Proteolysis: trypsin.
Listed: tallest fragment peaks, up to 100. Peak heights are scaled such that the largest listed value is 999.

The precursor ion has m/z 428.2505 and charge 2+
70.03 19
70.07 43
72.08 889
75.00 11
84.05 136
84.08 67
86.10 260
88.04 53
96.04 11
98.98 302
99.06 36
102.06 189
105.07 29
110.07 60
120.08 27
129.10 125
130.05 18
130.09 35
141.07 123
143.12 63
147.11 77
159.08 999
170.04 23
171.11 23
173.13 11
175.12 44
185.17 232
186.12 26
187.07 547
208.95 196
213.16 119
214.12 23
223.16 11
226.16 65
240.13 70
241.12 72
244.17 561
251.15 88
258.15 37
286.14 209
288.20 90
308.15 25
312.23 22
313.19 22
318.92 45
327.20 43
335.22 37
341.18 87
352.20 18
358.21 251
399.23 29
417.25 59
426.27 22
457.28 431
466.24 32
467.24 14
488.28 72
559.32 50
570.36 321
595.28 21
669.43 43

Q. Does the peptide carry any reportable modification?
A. No modifications to list.

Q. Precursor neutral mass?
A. 854.486 Da = 2 × (m/z − 1.00728).

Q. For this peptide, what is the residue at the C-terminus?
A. K = lysine.

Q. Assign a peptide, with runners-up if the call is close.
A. {"DAVLVNPK": 0.99}

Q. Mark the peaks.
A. imm(P) = 70.07 | imm(V) = 72.08 | imm(K-NH3) = 84.08 | imm(L/I) = 86.10 | a_1 = 88.04 | y_1-H2O = 129.10 | y_1-NH3 = 130.09 | internal AV-CO = 143.12 | y_1 = 147.11 | a_2 = 159.08 | internal AV = 171.11 | internal VL-CO = 185.17 | internal VN-CO = 186.12 | b_2 = 187.07 | internal VL = 213.16 | internal VN = 214.12 | y_2-H2O = 226.16 | y_2 = 244.17 | a_3 = 258.15 | b_3 = 286.14 | internal VLV = 312.23 | internal LVN = 327.20 | y_6²⁺ = 335.22 | y_3-NH3 = 341.18 | y_3 = 358.21 | internal VLVN = 426.27 | y_4 = 457.28 | y_5 = 570.36 | y_6 = 669.43

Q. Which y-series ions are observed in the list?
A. y1, y2, y3, y4, y5 and y6.

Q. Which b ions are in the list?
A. b2 and b3.

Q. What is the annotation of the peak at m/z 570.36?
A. m/z 570.36 is y_5: the last 5 residues (LVNPK), charge 1+.

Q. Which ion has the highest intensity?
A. m/z: 159.08 | Ion: a_2 | Description: the first 2 residues (DA), charge 1+, minus CO